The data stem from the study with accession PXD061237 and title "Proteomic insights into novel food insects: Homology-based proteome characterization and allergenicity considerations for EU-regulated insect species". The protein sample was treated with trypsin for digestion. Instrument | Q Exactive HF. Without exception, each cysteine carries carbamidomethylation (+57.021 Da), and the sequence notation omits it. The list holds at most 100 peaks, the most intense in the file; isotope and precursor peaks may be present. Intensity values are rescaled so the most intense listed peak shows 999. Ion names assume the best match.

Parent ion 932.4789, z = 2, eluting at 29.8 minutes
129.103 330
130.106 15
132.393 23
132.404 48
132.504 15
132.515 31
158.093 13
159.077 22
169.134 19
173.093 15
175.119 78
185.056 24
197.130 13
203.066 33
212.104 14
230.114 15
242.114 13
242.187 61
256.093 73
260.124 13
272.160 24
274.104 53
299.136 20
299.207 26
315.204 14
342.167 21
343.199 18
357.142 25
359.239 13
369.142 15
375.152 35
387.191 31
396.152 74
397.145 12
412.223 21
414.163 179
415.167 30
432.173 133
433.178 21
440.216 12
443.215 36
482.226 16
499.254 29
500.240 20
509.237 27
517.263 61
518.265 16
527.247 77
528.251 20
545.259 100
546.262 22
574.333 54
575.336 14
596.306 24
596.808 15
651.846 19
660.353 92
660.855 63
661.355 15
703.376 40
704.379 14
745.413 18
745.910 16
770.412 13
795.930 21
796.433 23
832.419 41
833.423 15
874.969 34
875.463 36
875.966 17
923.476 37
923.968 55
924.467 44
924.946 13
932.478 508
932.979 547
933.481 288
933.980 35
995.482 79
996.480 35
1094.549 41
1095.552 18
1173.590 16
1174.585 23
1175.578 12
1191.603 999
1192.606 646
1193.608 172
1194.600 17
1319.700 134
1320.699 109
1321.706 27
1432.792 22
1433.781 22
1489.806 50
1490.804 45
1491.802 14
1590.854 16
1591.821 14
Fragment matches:
y1 +R 175.119
y3 +AL 359.239
y5 +SQ 574.333
y6 +E 703.376
y7 +E 832.419
y8 +Y 995.482
y9 +V 1094.549
y10 +P 1191.603
y10^2 596.306
y11 +K 1319.700
y11^2 660.353
y12 +L 1432.792
y13 +G 1489.806
y13^2 745.413
y14 +T 1590.854
y14^2 795.930
y16^2 +SA 874.969
b2 +DS 203.066
b3 +A 274.104
b4 +T 375.152
b5 +G 432.173
b6 +L 545.259
b8 +KP 770.412
y1-NH3 158.093
y10-H2O 1173.590
y10-NH3 1174.585
y11-NH3^2 651.846
b2-H2O 185.056
b3-H2O 256.093
b4-H2O 357.142
b5-H2O 414.163
b6-H2O 527.247
a6 517.263
parent-H2O^2 923.476
parent-NH3^2 923.968
parent^2 932.478
int(SA) 159.077
int(PV-CO) 169.134
int(AT) 173.093
int(PV) 197.130
int(ATG-H2O) 212.104
int(ATG) 230.114
int(SAT-H2O) 242.114
int(LK) 242.187
int(SAT) 260.124
int(TGL) 272.160
int(GLK) 299.207
int(ATGL) 343.199
b5-H2O iso1 415.167
b5 iso1 433.178
a6 iso1 518.265
b6-H2O iso1 528.251
b6 iso1 546.262
y5 iso1 575.336
y10^2 iso1 596.808
y11^2 iso1 660.855
y11^2 iso2 661.355
y6 iso1 704.379
y13^2 iso1 745.910
y14^2 iso1 796.433
y7 iso1 833.423
y16^2 iso1 875.463
y16^2 iso2 875.966
parent-NH3^2 iso1 924.467
parent^2 iso1 932.979
parent^2 iso2 933.481
parent^2 iso3 933.980
y8 iso1 996.480
y9 iso1 1095.552
y10 iso1 1192.606
y10 iso2 1193.608
y11 iso1 1320.699
y11 iso2 1321.706
y13 iso1 1490.804
y13 iso2 1491.802
Peptide candidates:
1. DSATGLKPVYEESQALR	0.99
Formula: C80H130N22O29
Calculated monoisotopic mass: 1862.9374 Da
Share of listed intensity explained: 87%
Cleavages seen: 14 of 16